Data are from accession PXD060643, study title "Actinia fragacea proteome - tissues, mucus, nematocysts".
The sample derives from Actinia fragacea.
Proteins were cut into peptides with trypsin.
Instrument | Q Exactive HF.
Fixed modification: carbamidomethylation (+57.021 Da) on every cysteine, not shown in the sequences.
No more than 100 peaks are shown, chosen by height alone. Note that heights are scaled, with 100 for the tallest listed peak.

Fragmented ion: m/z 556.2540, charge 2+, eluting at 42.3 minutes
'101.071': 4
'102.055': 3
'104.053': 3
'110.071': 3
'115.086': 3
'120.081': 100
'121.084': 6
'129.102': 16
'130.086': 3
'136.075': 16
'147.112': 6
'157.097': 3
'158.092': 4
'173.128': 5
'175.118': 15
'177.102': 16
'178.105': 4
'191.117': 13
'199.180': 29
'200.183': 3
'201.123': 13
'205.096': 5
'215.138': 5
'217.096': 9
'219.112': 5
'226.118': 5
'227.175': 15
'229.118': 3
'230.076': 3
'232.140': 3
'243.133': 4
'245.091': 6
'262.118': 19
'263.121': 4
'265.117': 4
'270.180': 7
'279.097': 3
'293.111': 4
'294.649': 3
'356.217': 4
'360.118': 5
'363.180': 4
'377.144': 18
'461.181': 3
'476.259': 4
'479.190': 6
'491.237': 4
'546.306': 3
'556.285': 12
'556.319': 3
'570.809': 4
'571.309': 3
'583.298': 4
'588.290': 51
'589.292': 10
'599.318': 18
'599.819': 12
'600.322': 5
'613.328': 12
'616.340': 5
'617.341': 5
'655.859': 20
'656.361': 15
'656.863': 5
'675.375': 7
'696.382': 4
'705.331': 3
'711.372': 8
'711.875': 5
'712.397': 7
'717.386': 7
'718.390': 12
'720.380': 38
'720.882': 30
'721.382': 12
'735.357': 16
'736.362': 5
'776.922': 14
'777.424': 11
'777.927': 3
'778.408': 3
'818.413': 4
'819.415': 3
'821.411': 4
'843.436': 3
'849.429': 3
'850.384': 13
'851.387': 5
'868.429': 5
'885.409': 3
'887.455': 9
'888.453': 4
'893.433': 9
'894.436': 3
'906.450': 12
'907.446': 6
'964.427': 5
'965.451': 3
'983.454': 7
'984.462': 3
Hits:
- FNDFPQMGR (prob. 0.99)
Calculated mass: 1110.4917 Da | Precursor mass error: +1.6 ppm | Share of listed intensity explained: 34% | Cleavages seen: 8 of 8 | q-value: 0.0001 | Neutral mass: 1110.493 Da
Assigned peaks: 175.118 y1 | 232.140 y2 | 363.180 y3 | 491.237 y4 | 588.290 y5 | 294.649 y5++ | 735.357 y6 | 850.384 y7 | 964.427 y8 | 262.118 b2 | 377.144 b3 | 158.092 y1-NH3 | 245.091 b2-NH3 | 360.118 b3-NH3 | 101.071 imm. Q | 104.053 imm. M | 120.081 imm. F | 121.084 imm. F isotope | 263.121 b2 isotope | 589.292 y5 isotope | 736.362 y6 isotope | 851.387 y7 isotope